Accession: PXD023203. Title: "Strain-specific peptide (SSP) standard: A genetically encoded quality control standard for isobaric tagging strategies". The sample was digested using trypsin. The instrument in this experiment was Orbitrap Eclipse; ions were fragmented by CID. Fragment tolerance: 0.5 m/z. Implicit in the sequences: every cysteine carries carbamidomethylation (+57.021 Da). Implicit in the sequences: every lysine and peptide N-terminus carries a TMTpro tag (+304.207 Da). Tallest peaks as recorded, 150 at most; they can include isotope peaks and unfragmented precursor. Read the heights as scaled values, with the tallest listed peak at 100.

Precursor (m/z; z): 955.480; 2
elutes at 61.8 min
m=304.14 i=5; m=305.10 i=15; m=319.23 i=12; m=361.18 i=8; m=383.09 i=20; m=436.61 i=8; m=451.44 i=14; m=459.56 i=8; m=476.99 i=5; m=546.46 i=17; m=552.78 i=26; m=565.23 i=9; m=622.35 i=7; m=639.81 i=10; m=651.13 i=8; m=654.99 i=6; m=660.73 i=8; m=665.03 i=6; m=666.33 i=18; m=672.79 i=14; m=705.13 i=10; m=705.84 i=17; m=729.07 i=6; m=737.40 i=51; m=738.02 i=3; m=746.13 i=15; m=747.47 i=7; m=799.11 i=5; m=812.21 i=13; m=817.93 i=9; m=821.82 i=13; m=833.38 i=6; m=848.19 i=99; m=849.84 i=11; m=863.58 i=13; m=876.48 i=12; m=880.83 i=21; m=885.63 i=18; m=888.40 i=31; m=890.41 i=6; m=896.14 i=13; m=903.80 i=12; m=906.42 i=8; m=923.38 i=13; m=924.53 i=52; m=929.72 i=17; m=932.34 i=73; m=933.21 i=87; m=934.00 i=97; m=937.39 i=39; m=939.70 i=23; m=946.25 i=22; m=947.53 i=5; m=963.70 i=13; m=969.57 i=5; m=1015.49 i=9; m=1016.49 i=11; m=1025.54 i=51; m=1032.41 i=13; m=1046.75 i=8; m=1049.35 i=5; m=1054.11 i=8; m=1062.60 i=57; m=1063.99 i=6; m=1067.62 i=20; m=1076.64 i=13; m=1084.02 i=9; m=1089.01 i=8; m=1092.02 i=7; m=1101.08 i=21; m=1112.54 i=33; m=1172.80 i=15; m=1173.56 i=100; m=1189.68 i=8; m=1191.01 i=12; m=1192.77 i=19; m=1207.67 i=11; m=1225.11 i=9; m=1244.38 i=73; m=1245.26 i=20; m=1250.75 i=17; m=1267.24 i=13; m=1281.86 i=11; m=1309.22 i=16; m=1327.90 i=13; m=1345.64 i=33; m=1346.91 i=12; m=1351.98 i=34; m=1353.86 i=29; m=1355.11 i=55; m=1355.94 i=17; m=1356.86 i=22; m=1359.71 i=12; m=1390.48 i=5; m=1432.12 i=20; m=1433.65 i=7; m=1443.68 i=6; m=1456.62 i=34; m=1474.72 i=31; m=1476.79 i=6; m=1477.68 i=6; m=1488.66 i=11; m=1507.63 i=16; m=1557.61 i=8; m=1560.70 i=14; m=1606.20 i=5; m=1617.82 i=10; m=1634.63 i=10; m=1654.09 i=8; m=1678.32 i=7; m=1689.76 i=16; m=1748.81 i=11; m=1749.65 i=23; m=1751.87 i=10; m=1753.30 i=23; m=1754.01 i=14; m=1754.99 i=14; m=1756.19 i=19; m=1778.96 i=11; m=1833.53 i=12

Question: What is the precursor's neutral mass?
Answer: 1908.945 Da, the result of (m/z minus 1.00728) times 2.

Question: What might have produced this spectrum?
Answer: METAPIDTSNIEER [almost certain, 99%]

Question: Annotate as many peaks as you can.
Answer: 304.14 (y2), 747.47 (y6), 1076.64 (y9), 1173.56 (y10), 1345.64 (y12), 1474.72 (y13), 738.02 (y13++), 565.23 (b2), 666.33 (b3), 737.40 (b4), 947.53 (b6), 1062.60 (b7), 1250.75 (b9), 1477.68 (b11)

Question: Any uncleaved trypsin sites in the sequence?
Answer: Zero.

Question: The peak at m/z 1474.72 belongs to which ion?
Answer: Peak at m/z 1474.72, assigned y13: the last 13 residues (ETAPIDTSNIEER), charge 1+.